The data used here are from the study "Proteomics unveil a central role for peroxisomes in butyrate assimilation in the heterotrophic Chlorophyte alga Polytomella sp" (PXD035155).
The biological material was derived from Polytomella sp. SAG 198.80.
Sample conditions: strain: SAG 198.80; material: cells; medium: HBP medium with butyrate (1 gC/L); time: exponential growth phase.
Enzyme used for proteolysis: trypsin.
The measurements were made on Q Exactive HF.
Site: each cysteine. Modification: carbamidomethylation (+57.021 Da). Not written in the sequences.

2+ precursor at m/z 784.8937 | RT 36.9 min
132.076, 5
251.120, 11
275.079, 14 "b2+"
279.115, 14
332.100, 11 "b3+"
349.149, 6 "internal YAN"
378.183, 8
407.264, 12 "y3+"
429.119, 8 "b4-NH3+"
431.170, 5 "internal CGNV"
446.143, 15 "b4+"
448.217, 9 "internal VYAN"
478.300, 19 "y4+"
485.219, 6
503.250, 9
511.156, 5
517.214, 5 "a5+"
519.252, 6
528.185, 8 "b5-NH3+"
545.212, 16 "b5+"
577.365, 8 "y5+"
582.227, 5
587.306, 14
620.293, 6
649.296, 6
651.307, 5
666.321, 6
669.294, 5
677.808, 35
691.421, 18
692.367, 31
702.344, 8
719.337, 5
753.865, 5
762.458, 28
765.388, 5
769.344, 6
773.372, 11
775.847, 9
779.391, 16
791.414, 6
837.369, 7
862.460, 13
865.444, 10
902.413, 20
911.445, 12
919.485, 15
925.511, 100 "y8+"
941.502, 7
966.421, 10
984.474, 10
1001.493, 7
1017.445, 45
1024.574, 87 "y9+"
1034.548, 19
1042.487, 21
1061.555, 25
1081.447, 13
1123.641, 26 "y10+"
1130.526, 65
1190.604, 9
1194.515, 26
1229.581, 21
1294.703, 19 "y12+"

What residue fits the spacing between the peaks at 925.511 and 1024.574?
That is a gap of 99.063, so it matches valine (V) (residue mass 99.068).

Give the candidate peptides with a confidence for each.
NCGNVVYANVAFLK
P(correct): 99%

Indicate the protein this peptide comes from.
RRM domain-containing protein (PPAR00522_LOCUS3053, A0A7S0YB34, Polytomella parva), residues 33 to 46.

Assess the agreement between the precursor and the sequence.
Theoretical m/z 784.8981; mass error -5.6 ppm.

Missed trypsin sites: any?
No missed sites.